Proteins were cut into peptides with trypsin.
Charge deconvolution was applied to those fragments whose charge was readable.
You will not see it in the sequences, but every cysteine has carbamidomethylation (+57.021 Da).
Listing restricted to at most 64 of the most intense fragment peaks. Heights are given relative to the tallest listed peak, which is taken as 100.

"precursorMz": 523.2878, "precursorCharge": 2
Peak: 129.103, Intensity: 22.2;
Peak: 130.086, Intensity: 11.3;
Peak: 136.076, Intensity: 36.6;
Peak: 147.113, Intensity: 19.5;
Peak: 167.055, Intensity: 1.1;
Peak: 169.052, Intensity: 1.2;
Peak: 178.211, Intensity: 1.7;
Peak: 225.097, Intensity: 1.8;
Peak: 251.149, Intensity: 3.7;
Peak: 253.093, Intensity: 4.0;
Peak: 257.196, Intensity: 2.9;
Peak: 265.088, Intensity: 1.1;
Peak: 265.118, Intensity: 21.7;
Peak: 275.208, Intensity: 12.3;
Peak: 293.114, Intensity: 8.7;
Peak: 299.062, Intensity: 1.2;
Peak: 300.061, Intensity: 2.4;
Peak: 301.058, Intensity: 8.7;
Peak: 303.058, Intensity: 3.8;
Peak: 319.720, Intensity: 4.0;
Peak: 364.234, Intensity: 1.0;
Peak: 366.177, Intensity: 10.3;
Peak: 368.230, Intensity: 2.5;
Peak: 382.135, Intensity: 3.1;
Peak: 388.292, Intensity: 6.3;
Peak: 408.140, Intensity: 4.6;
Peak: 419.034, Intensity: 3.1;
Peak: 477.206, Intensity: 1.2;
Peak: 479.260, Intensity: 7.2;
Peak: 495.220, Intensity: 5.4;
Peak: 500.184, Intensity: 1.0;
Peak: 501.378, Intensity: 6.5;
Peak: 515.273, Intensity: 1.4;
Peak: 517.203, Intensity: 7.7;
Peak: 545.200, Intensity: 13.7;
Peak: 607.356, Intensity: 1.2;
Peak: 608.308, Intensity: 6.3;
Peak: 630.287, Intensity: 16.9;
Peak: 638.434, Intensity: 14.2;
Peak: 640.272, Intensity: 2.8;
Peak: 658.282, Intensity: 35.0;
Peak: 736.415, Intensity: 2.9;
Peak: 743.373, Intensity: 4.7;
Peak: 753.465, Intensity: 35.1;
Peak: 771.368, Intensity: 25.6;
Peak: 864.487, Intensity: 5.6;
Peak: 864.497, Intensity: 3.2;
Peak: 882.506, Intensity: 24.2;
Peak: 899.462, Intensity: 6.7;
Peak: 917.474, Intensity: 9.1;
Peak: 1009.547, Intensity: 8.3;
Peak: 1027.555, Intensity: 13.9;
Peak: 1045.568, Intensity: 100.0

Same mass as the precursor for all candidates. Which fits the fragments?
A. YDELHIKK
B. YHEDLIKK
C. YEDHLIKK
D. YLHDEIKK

C = YEDHLIKK. A count of matched b and y ions gives 10 for A, 9 for B, 14 for C and 7 for D.

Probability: 0.99
Assignments: y1-H2O at 129.103 | y1-NH3 at 130.086 | imm Y at 136.076 | y1 at 147.113 | internal DH-CO at 225.097 | internal HL at 251.149 | internal DH at 253.093 | y2-H2O at 257.196 | a2 at 265.118 | y2 at 275.208 | b2 at 293.114 | y5²⁺ at 319.720 | internal HLI at 364.234 | internal DHL at 366.177 | y6-H2O²⁺ at 368.230 | internal EDH at 382.135 | y3 at 388.292 | b3 at 408.140 | internal DHLI at 479.260 | internal EDHL at 495.220 | y4 at 501.378 | a4 at 517.203 | b4 at 545.200 | a5 at 630.287 | y5 at 638.434 | b5-H2O at 640.272 | b5 at 658.282 | a6 at 743.373 | y6 at 753.465 | b6 at 771.368 | y7-H2O at 864.497 | y7 at 882.506 | b7 at 899.462 | precursor at 1045.568